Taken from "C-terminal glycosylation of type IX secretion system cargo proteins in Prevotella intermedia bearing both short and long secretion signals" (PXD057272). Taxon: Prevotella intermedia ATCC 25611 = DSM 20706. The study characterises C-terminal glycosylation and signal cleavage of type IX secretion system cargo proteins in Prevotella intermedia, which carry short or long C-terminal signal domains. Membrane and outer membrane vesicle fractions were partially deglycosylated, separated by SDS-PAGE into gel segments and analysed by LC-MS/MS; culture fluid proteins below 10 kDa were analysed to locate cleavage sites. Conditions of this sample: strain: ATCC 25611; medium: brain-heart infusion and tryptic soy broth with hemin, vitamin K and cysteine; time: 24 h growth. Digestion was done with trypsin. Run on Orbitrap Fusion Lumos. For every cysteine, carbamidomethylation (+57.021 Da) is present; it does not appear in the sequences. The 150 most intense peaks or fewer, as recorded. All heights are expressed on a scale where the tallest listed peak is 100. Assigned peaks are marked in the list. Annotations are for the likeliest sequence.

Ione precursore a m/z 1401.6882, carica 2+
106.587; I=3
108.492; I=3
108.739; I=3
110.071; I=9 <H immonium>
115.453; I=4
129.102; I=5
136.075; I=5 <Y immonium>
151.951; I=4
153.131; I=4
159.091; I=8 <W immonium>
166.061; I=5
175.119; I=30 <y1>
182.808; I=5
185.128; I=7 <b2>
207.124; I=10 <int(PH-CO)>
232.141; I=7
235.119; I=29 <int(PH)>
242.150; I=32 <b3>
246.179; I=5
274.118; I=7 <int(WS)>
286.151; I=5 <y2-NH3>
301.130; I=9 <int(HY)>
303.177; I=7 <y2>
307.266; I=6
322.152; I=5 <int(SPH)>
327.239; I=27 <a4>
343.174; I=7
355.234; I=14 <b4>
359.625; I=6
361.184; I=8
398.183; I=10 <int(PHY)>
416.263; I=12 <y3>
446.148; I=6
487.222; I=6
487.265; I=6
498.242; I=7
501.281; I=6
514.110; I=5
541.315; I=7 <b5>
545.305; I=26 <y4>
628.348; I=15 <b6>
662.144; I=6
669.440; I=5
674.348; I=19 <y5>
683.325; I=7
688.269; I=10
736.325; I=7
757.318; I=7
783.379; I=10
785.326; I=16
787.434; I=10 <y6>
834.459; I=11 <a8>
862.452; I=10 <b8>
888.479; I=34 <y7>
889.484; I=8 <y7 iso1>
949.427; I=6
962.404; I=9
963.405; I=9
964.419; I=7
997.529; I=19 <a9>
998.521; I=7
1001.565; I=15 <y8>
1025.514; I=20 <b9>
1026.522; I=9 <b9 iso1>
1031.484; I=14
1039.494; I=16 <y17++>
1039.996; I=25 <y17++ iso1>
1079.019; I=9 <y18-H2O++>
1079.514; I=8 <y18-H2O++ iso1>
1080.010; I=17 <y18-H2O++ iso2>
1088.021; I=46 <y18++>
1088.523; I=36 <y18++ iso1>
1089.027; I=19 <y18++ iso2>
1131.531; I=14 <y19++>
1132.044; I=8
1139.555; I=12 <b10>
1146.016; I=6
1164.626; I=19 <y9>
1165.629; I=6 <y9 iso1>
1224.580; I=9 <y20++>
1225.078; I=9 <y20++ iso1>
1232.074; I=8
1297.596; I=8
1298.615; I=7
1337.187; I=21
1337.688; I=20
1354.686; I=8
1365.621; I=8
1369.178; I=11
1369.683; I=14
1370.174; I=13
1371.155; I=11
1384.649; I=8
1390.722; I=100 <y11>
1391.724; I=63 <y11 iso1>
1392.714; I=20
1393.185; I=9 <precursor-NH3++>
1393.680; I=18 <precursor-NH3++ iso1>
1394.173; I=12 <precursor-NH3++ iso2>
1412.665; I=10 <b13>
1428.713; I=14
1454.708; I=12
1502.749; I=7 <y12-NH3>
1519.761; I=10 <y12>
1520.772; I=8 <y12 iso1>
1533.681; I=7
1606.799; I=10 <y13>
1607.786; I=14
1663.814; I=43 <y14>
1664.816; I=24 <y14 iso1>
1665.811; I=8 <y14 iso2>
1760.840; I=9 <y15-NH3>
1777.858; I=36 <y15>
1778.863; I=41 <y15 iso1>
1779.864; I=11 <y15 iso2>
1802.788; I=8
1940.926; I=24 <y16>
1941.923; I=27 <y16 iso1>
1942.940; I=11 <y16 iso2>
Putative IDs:
  ALGIWSPHYNGSEPEYITIEELQR 0.99
Modified residues: none; Monoisotopic mass: 2801.3661 Da; Precursor error: -1.5 ppm; Measured neutral mass: 2801.362 Da; Residues whose order the peaks leave open: A1-L2, P14-E15